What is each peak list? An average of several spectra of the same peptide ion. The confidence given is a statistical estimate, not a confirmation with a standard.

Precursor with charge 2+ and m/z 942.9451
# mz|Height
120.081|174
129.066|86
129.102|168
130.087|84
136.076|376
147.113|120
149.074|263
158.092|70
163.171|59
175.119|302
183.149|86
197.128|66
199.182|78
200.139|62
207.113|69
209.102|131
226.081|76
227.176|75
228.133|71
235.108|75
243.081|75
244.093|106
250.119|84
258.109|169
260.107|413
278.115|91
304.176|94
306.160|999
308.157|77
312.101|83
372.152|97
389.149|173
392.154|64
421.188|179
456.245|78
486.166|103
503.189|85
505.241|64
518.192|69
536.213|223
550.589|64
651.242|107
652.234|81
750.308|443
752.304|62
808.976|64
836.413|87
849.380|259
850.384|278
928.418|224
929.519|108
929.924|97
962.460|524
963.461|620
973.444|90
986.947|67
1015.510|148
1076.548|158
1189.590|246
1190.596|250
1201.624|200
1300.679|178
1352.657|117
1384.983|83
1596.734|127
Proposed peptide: M[+15.9949]QENYKILVVDDDMR (99%)
Mods: oxidation on M1 | Formula: C79H129N21O28S2 | Cleavages seen: 8 of 14
What each peak is: 136.08 is immonium Y | 158.09 is y1-NH3 | 175.12 is y1 | 306.16 is y2 | 372.15 is int QEN | 421.19 is y3 | 536.21 is y4 | 651.24 is y5 | 750.31 is y6 | 849.38 is y7 | 850.38 is y7 isotope | 962.46 is y8 | 963.46 is y8 isotope

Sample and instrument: The sample derives from Escherichia coli. How were the ions fragmented? By HCD.